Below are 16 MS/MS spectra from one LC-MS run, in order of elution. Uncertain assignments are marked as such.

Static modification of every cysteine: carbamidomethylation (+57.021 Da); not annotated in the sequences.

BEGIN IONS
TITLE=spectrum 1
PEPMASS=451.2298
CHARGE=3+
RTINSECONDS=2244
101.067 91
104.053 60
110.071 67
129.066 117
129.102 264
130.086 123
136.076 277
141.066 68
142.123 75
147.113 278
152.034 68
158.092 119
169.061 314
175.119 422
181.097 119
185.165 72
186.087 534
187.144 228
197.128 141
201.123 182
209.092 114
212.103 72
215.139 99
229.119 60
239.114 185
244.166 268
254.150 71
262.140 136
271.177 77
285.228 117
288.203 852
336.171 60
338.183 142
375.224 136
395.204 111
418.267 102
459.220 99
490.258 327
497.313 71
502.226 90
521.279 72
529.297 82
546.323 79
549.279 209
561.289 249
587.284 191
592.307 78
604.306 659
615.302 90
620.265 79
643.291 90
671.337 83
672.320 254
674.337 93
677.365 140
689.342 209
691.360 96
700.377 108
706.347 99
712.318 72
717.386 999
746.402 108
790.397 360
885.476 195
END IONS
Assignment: THVGPGPNAYNPK
Estimated probability: 99%
Marked peaks:
- Imm-H, 110.071
- y1-H2O+, 129.102
- y1-NH3+, 130.086
- Imm-Y, 136.076
- y1+, 147.113
- b2+, 239.114
- y2+, 244.166
- b3+, 338.183
- b4+, 395.204
- a6+, 521.279
- b6+, 549.279
- y5+, 592.307
- y6+, 706.347

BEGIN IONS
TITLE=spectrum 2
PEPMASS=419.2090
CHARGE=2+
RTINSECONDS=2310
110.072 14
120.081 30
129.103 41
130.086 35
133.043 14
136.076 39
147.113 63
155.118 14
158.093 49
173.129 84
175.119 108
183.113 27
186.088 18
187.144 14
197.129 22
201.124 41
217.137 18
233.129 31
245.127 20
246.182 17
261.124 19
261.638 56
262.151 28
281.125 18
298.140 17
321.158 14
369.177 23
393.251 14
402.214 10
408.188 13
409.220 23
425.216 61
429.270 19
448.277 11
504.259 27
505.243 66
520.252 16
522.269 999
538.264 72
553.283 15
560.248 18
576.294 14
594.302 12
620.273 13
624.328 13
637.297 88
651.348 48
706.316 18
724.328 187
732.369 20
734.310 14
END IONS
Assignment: LSDPYSR
Estimated probability: 99%
Marked peaks:
- Imm-Y, 136.076
- y1-NH3+, 158.093
- a2+, 173.129
- y1+, 175.119
- b2-H2O+, 183.113
- b2+, 201.124
- int. PY-CO, 233.129
- y2-NH3+, 245.127
- int. PY, 261.124
- y4++, 261.638
- y2+, 262.151
- b3-H2O+, 298.140
- y3-NH3+, 408.188
- y3+, 425.216
- y4-H2O+, 504.259
- y4-NH3+, 505.243
- y4+, 522.269
- y5-NH3+, 620.273
- y5+, 637.297
- y6-H2O+, 706.316
- y6+, 724.328

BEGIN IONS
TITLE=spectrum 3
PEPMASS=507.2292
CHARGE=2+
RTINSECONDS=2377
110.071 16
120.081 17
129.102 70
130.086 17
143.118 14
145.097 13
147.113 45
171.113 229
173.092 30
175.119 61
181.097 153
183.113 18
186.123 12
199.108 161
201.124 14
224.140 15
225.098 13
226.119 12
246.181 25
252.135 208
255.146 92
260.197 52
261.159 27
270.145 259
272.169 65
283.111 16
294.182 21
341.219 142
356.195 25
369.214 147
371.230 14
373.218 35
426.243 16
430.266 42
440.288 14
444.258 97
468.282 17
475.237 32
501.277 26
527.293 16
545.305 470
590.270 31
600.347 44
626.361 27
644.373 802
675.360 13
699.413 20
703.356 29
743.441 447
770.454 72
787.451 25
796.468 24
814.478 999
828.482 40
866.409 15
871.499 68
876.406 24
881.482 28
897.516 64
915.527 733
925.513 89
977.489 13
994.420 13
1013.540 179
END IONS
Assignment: M[Oxidation]YIDYHR
Estimated probability: 90%
Marked peaks:
- Imm-H, 110.071
- y1+, 175.119
- a2+, 283.111
- y3+, 475.237
- y4+, 590.270
- y5+, 703.356
- y6+, 866.409

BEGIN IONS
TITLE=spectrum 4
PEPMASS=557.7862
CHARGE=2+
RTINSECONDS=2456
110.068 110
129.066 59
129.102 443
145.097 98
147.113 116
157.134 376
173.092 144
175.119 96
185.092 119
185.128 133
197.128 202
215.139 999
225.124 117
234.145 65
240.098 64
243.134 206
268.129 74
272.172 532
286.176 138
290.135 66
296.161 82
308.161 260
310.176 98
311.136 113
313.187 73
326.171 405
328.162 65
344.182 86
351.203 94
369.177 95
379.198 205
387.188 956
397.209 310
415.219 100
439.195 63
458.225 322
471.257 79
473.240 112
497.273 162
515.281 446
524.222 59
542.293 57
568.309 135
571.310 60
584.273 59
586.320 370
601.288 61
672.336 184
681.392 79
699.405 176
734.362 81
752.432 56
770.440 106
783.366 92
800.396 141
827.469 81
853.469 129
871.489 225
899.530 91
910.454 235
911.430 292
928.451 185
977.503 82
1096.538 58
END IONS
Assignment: HNNTGPLFSK
Estimated probability: 90%
Marked peaks:
- y1-H2O+, 129.102
- y1+, 147.113
- y2+, 234.145
- b5+, 524.222
- b7+, 734.362
- y9+, 977.503
Likely co-fragmented peptide: AIQQAQYYK (2+), giving b2+ 185.128, y2+ 310.176, b3+ 313.187, y3+ 473.240, y5+ 672.336, y6+ 800.396, y7+ 928.451

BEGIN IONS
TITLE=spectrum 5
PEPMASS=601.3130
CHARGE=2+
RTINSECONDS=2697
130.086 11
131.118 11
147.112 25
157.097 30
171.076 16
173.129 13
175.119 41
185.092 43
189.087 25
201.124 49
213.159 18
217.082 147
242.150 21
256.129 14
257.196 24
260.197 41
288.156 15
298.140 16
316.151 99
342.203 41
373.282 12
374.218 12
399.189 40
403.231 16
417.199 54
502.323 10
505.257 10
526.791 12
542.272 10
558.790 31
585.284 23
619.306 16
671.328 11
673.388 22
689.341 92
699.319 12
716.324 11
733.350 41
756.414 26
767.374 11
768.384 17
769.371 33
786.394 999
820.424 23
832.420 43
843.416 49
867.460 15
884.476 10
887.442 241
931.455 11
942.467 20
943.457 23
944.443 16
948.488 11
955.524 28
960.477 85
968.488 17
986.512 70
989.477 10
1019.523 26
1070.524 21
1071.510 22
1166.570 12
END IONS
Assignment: IQQVNTDIDR
Estimated probability: 90%
Marked peaks:
- y1+, 175.119
- b2+, 242.150
- y3+, 403.231
- y5+, 619.306
- y6-NH3+, 716.324
- y6+, 733.350
- y7+, 832.420
- y8-H2O+, 942.467
- y8-NH3+, 943.457
- y8+, 960.477
- y9-H2O+, 1070.524
- y9-NH3+, 1071.510
Likely co-fragmented peptide: TDVTPSPMAQR (2+), giving b2+ 217.082, b3+ 316.151, y3+ 374.218, b4+ 417.199, y4+ 505.257, y6+ 689.341, y7+ 786.394, y8+ 887.442, y9+ 986.512

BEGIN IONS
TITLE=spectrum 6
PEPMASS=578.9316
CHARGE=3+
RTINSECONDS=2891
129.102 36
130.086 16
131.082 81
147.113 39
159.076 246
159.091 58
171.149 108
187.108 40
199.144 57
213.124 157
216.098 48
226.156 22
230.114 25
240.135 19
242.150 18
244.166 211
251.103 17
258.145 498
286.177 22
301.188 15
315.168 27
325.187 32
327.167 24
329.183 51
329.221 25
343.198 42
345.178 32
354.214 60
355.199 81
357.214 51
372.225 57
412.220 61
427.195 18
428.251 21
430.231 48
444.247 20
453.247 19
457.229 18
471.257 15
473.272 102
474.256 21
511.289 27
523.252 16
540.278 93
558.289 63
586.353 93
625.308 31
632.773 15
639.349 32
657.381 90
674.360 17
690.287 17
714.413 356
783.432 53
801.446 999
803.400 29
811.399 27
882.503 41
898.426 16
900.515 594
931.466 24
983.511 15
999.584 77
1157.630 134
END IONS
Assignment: RPQQDWNCNLM[Oxidation]TR
Estimated probability: 50%
Close rivals: SRKGEDEEDQDIDAK 5%; something unlisted 45%
The evidence is split between these peptides.
Marked peaks (top candidate):
- Imm-W, 159.091
- b5+, 625.308
- b6+, 811.399

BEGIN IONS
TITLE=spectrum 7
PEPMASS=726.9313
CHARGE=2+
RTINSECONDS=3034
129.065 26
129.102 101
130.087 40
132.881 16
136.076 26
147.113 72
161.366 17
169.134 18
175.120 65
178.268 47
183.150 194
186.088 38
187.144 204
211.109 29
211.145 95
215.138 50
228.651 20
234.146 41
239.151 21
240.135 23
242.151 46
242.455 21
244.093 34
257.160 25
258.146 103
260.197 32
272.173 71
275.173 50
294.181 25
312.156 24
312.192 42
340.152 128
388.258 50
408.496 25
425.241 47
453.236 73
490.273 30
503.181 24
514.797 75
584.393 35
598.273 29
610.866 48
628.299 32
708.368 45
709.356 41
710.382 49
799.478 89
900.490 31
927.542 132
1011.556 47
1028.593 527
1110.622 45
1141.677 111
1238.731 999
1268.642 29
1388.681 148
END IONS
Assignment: TIPITQTNRPALK
Estimated probability: 99%
Marked peaks:
- y1-H2O+, 129.102
- y1-NH3+, 130.087
- y1+, 147.113
- int. IP-CO, 183.150
- a2+, 187.144
- int. IP, 211.145
- b2+, 215.138
- y2+, 260.197
- b3-H2O+, 294.181
- b3+, 312.192
- y9++, 514.797
- y5+, 584.393
- y11-H2O++, 610.866
- y7+, 799.478
- y8+, 927.542
- y9-NH3+, 1011.556
- y9+, 1028.593
- y10+, 1141.677
- y11+, 1238.731

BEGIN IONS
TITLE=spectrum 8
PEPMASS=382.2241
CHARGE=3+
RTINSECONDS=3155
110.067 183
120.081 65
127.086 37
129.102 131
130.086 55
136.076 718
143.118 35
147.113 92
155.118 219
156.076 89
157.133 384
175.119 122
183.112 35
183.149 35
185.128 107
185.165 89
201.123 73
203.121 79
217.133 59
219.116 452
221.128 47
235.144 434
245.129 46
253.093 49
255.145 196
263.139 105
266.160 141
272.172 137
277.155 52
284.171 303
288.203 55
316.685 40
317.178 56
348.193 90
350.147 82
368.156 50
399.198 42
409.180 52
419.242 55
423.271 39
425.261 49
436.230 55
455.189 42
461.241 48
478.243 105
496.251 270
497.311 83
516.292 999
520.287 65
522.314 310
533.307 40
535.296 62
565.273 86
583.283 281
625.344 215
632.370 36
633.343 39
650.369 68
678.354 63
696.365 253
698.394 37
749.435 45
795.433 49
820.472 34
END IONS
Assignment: NPLAVQPHLR
Estimated probability: 90%
Marked peaks:
- y1+, 175.119
- y2+, 288.203
- y5-NH3++, 317.178
- y3+, 425.261
- y4+, 522.314
- y5-NH3+, 633.343
- y5+, 650.369
- y6+, 749.435
- y7+, 820.472

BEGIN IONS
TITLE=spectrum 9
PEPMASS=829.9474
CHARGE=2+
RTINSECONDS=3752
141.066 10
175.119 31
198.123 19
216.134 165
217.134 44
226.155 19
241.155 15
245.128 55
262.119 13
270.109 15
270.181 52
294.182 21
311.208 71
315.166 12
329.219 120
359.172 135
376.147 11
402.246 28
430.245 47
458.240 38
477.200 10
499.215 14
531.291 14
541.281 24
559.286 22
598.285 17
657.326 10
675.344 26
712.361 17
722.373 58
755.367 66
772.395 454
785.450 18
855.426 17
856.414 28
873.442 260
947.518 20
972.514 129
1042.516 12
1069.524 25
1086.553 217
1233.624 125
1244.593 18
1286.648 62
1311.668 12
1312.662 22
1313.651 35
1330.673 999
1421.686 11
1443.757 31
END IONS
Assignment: SKIPFNVTPGSEQVR
Estimated probability: 99%
Marked peaks:
- y1+, 175.119
- b2-H2O+, 198.123
- b2+, 216.134
- int. PF-CO, 217.134
- int. PF, 245.128
- int. FN, 262.119
- b3-H2O+, 311.208
- int. NVT, 315.166
- b3+, 329.219
- int. PFN, 359.172
- y3+, 402.246
- int. PFNV, 458.240
- int. PGSEQ, 499.215
- y4+, 531.291
- int. PFNVT, 559.286
- int. PGSEQV, 598.285
- y6-H2O+, 657.326
- y6+, 675.344
- y7-NH3+, 755.367
- y7+, 772.395
- y8-H2O+, 855.426
- y8-NH3+, 856.414
- y8+, 873.442
- y9+, 972.514
- y10-NH3+, 1069.524
- y10+, 1086.553
- y11+, 1233.624
- y12-H2O+, 1312.662
- y12-NH3+, 1313.651
- y12+, 1330.673
- y13+, 1443.757

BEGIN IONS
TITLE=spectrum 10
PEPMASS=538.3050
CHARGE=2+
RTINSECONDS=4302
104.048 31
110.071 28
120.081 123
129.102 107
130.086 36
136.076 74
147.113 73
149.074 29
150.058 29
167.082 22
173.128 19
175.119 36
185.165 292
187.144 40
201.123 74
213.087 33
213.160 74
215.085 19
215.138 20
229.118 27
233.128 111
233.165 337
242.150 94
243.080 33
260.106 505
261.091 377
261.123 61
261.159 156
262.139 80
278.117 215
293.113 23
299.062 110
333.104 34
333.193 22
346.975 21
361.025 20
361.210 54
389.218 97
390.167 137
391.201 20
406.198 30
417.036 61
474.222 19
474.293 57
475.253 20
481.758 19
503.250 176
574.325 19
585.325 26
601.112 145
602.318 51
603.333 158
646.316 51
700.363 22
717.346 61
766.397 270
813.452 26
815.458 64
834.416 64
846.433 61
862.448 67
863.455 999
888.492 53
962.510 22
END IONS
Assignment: LVPYELVDK
Estimated probability: 99%
Marked peaks:
- y1-H2O+, 129.102
- y1-NH3+, 130.086
- Imm-Y, 136.076
- y1+, 147.113
- a2+, 185.165
- b2+, 213.160
- y2+, 262.139
- y3+, 361.210
- int. PYE, 390.167
- int. YEL, 406.198
- y4+, 474.293
- y8++, 481.758
- int. PYEL, 503.250
- a5+, 574.325
- y5-H2O+, 585.325
- b5+, 602.318
- y5+, 603.333
- int. PYELVD, 717.346
- y6+, 766.397
- y7-NH3+, 846.433
- y7+, 863.455
- y8+, 962.510

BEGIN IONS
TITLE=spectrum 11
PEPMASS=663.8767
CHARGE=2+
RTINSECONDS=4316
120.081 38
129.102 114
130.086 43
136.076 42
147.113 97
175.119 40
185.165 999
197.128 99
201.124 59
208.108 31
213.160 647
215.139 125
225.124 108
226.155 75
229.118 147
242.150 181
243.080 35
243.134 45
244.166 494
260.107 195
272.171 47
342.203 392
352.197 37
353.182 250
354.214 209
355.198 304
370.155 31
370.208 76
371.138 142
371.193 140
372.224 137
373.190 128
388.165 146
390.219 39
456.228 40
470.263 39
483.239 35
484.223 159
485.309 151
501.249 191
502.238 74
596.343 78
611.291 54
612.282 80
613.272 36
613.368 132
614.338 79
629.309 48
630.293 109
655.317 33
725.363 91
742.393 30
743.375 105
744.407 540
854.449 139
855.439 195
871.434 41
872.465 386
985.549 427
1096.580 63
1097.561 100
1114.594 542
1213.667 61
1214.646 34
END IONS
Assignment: IVELQMQIQPK
Estimated probability: 99%
Marked peaks:
- y1-H2O+, 129.102
- y1-NH3+, 130.086
- y1+, 147.113
- a2+, 185.165
- int. VE-CO, 201.124
- b2+, 213.160
- int. EL-CO, 215.139
- int. EL-H2O, 225.124
- y2-H2O+, 226.155
- int. VE, 229.118
- int. LQ, 242.150
- int. EL, 243.134
- y2+, 244.166
- int. QM, 260.107
- b3+, 342.203
- int. ELQ-H2O, 353.182
- y3-H2O+, 354.214
- y3-NH3+, 355.198
- int. QIQ, 370.208
- int. ELQ, 371.193
- y3+, 372.224
- int. LQM, 373.190
- int. QMQ, 388.165
- int. VELQ, 470.263
- y4+, 485.309
- int. LQMQ, 501.249
- y5-NH3+, 596.343
- y5+, 613.368
- y6+, 744.407
- y7-NH3+, 855.439
- y7+, 872.465
- y8+, 985.549
- y9-H2O+, 1096.580
- y9-NH3+, 1097.561
- y9+, 1114.594
- y10+, 1213.667

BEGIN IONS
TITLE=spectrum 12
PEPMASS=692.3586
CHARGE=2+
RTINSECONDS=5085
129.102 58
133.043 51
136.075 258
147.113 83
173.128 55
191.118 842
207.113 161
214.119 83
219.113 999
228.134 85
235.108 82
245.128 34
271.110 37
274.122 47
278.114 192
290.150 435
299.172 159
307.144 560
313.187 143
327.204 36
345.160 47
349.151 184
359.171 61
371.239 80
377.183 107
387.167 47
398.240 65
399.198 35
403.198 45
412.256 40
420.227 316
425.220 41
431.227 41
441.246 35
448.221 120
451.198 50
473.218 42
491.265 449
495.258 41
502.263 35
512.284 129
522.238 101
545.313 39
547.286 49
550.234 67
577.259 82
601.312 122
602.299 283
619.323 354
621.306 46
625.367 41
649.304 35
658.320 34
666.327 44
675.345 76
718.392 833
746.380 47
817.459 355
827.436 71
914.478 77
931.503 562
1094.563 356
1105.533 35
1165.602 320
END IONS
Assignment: AFAYNVVQALCK
Estimated probability: 99%
Marked peaks:
- y1-H2O+, 129.102
- Imm-C(cam), 133.043
- Imm-Y, 136.075
- y1+, 147.113
- a2+, 191.118
- int. AY-CO, 207.113
- int. NV, 214.119
- b2+, 219.113
- int. VQ, 228.134
- int. AY, 235.108
- int. LC, 274.122
- int. YN, 278.114
- b3+, 290.150
- int. VQA, 299.172
- y2+, 307.144
- int. NVV, 313.187
- int. VVQ, 327.204
- int. ALC, 345.160
- int. AYN, 349.151
- int. YNV, 377.183
- int. VVQA, 398.240
- y3-NH3+, 403.198
- int. VQAL, 412.256
- y3+, 420.227
- int. NVVQ, 441.246
- int. AYNV, 448.221
- int. QALC, 473.218
- y4+, 491.265
- b5-NH3+, 550.234
- y5-NH3+, 602.299
- y5+, 619.323
- b6-NH3+, 649.304
- b6+, 666.327
- y6+, 718.392
- y7+, 817.459
- y8-NH3+, 914.478
- y8+, 931.503
- y9+, 1094.563
- y10+, 1165.602

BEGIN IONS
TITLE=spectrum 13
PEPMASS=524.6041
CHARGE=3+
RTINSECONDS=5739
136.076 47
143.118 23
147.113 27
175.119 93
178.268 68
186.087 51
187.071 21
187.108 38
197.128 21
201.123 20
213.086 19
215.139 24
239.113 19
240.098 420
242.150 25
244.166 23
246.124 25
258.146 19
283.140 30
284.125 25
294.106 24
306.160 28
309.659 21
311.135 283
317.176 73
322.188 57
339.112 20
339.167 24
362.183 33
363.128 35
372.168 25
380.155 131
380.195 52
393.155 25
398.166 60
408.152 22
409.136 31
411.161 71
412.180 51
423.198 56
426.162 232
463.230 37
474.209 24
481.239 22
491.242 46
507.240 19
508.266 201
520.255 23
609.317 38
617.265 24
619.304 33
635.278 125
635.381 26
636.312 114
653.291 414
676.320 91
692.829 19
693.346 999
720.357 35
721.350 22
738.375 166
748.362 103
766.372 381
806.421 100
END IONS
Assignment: ELHTGDIIGQWFR
Estimated probability: 99%
Marked peaks:
- y1+, 175.119
- int. GQ, 186.087
- a2+, 215.139
- int. HT, 239.113
- y3-NH3++, 246.124
- y2+, 322.188
- b3-H2O+, 362.183
- int. GQW, 372.168
- b3+, 380.195
- int. HTGD, 411.161
- b4-H2O+, 463.230
- b4+, 481.239
- y3-NH3+, 491.242
- y3+, 508.266
- b5-H2O+, 520.255
- y4-NH3+, 619.304
- b6-H2O+, 635.278
- b6+, 653.291
- y5-NH3+, 676.320
- y5+, 693.346
- a7+, 738.375
- b7-H2O+, 748.362
- b7+, 766.372
- y6+, 806.421

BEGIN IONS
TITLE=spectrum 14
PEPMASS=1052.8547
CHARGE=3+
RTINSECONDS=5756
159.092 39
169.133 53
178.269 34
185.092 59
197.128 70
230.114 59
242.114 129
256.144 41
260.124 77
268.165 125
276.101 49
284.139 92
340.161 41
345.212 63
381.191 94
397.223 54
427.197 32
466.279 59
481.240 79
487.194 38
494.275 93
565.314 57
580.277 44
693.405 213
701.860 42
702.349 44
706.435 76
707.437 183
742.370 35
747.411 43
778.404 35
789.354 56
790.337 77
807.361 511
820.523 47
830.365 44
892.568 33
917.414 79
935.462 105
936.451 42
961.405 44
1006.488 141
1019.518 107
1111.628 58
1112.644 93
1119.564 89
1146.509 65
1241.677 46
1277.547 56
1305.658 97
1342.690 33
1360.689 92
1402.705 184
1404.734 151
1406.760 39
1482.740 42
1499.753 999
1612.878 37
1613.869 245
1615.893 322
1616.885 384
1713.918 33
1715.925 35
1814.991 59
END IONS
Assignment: TQSPNQM[Oxidation]TIEMPVAIPPWIAKPNDGNYK
Estimated probability: 85%
Close rivals: TQSPNQMTIEM[Oxidation]PVAIPPWIAKPNDGNYK 5%
The fragments leave the site open.
Marked peaks (top candidate):
- Imm-W, 159.092
- int. PV-CO, 169.133
- int. SP, 185.092
- int. PV, 197.128
- b2+, 230.114
- int. PW-CO, 256.144
- int. PVA, 268.165
- int. QM[Oxidation], 276.101
- int. PW, 284.139
- int. PNQ, 340.161
- int. PPW, 381.191
- int. PWI, 397.223
- y4+, 481.240
- int. PNQM[Oxidation], 487.194
- int. IPPW, 494.275
- int. PPWIA, 565.314
- int. PPWIAK, 693.405
- y12++, 701.860
- y7-H2O+, 789.354
- y7-NH3+, 790.337
- y7+, 807.361
- y8+, 935.462
- y9+, 1006.488
- y10+, 1119.564
- b10+, 1146.509
- b11+, 1277.547
- y11+, 1305.658
- y12+, 1402.705
- y13-NH3+, 1482.740
- y13+, 1499.753

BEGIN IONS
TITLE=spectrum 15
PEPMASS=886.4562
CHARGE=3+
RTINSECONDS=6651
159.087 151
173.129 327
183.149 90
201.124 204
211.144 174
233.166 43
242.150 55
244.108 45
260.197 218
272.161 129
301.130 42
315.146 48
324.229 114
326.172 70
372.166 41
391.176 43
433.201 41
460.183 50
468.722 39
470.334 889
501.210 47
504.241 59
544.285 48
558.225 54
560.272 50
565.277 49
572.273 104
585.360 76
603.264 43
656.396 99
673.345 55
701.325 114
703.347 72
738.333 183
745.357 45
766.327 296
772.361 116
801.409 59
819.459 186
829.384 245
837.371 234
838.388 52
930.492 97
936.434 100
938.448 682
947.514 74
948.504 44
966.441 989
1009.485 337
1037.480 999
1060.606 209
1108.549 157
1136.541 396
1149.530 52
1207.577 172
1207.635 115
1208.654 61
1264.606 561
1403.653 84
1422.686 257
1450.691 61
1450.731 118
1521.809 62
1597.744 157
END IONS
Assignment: TVAYHEAGHAVAGWFLQYADPLLK
Estimated probability: 99%
Marked peaks:
- a2+, 173.129
- int. PL-CO, 183.149
- b2+, 201.124
- int. PL, 211.144
- int. LQ, 242.150
- int. GW, 244.108
- y2+, 260.197
- b3+, 272.161
- int. YH, 301.130
- int. AGW, 315.146
- int. PLL, 324.229
- int. DPL, 326.172
- int. AYH, 372.166
- int. GWF, 391.176
- y4+, 470.334
- int. AYHE, 501.210
- y5+, 585.360
- y6+, 656.396
- b6+, 701.325
- b7+, 772.361
- y7+, 819.459
- b8+, 829.384
- y8-NH3+, 930.492
- a9+, 938.448
- y8+, 947.514
- b9+, 966.441
- a10+, 1009.485
- b10+, 1037.480
- y9+, 1060.606
- a11+, 1108.549
- b11+, 1136.541
- b12+, 1207.577
- b13+, 1264.606
- a14+, 1422.686
- b14+, 1450.691
- y13+, 1521.809
- b15+, 1597.744

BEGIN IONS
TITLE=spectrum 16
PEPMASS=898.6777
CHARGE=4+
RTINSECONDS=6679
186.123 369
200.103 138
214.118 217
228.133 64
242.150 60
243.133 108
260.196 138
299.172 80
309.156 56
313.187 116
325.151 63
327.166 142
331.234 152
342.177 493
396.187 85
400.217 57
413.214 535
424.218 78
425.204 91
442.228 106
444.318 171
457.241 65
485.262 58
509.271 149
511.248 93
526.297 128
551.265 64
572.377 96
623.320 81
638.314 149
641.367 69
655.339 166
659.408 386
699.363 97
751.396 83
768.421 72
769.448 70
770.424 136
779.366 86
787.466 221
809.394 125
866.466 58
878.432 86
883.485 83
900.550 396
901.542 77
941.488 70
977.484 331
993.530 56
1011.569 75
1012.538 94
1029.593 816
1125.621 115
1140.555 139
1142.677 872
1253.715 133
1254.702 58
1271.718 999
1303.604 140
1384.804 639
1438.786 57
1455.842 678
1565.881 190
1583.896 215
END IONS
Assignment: VAYFTEDVNLNQQYAYQQIYYPAWFNSQK
Estimated probability: 60%
Close rivals: something unlisted 40%
Marked peaks:
- y5+, 623.320
- y6+, 809.394
- y8+, 977.484
- y9+, 1140.555
- y10+, 1303.604
Likely co-fragmented peptide: NVQALEIELQSQLALK (2+), giving b2+ 214.118, y2+ 260.196, y3+ 331.234, b3+ 342.177, b4+ 413.214, y4+ 444.318, b5+ 526.297, y5+ 572.377, b6+ 655.339, y6+ 659.408, b7+ 768.421, y7+ 787.466, y8+ 900.550, y9+ 1029.593, y10+ 1142.677, y11+ 1271.718, y12+ 1384.804, y13+ 1455.842, y14+ 1583.896

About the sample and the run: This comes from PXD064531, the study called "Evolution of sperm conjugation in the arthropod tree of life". The peptides come from proteins digested with trypsin. Mass spectrometer used: Orbitrap Fusion Lumos.